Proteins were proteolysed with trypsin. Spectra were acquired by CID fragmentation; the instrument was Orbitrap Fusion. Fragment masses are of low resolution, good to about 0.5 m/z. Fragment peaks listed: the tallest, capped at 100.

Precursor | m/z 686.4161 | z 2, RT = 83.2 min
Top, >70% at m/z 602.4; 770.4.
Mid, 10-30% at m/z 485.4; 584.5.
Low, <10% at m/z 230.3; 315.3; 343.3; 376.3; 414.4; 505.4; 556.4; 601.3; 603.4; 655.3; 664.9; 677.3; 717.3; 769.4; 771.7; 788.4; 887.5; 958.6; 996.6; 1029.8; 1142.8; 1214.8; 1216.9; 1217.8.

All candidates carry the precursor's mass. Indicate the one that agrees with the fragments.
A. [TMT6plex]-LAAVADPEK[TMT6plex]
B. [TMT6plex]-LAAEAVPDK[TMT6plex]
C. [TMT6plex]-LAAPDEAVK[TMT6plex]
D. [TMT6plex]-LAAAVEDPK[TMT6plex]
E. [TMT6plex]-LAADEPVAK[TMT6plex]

[TMT6plex]-LAAVADPEK[TMT6plex], choice A. Matched b and y ion counts: 15 for A, 8 for B, 8 for C, 11 for D and 8 for E.

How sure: very strong, 99%
Assigned peaks:
a1	315.3
b1	343.3
y1	376.3
b2	414.4
b3	485.4
y2	505.4
b4	584.5
y3	602.4
y3 isotope	603.4
b5	655.3
parent-H2O 2+	677.3
y4	717.3
b6	770.4
y5	788.4
y6	887.5
y7	958.6
b8	996.6
y8	1029.8